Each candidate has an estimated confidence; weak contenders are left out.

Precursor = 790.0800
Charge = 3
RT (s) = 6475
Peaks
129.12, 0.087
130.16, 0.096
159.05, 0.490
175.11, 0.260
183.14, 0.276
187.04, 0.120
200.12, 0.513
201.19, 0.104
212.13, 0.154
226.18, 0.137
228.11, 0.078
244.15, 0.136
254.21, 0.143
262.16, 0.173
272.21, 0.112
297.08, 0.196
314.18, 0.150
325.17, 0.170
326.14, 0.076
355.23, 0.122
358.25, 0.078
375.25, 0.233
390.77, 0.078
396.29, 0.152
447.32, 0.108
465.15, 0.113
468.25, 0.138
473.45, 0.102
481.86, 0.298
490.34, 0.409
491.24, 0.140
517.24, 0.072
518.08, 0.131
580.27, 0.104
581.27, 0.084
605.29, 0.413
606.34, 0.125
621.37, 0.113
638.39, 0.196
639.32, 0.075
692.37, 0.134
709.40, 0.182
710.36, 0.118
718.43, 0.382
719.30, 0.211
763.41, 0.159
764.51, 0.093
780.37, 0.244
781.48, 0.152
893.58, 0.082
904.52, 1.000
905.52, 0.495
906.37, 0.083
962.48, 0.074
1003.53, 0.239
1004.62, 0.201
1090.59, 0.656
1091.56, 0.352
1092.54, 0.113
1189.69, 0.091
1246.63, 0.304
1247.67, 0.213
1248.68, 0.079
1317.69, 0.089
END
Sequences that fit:
1. AQNPNLAALSAAGVSVWLDDLSR (almost certain, 99%)
Modified residues: none; Elemental formula: C103H166N30O34; Cleavages seen: 18 of 22; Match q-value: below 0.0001; From protein: Transaldolase (tal, A0QWX9); Position in protein: 2-24; Precursor neutral mass: 2367.218 Da; Residues the ladder does not order: A1-Q2, P4-L6, S10-A11
Peaks accounted for: 175.11 [y1]; 262.16 [y2]; 375.25 [y3]; 490.34 [y4]; 605.29 [y5]; 718.43 [y6]; 904.52 [y7]; 1003.53 [y8]; 1090.59 [y9]; 1189.69 [y10]; 1246.63 [y11]; 1317.69 [y12]; 200.12 [b2]; 314.18 [b3]; 638.39 [b6]; 709.40 [b7]; 355.23 [b7++]; 780.37 [b8]; 390.77 [b8++]; 893.58 [b9]; 244.15 [y2-H2O]; 358.25 [y3-NH3]; 183.14 [b2-NH3]; 297.08 [b3-NH3]; 621.37 [b6-NH3]; 692.37 [b7-NH3]; 763.41 [b8-NH3]; 962.48 [b10-H2O]; 517.24 [b11-H2O++]; 159.05 [immonium W]; 491.24 [y4 isotope]; 606.34 [y5 isotope]; 639.32 [b6 isotope]; 719.30 [y6 isotope]; 764.51 [b8-NH3 isotope]; 781.48 [b8 isotope]; 905.52 [y7 isotope]; 1091.56 [y9 isotope]; 1247.67 [y11 isotope]

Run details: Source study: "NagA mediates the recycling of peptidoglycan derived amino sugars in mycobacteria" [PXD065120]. Taxon: Mycolicibacterium smegmatis. Cells grown in 7H9 to OD600 0.8, lysed by lysozyme, bead-beating and sonication; proteins run briefly on SDS-PAGE, in-gel trypsin digestion; nanoLC on Orbitrap Fusion, HCD, label-free. Conditions of this sample: material: whole cells; medium: Middlebrook 7H9; time: mid-exponential phase (OD600 0.8); genotype: wild type. Cleavage enzyme: trypsin. Spectra from Orbitrap Fusion. Expect fragment mass errors of up to 0.5 m/z.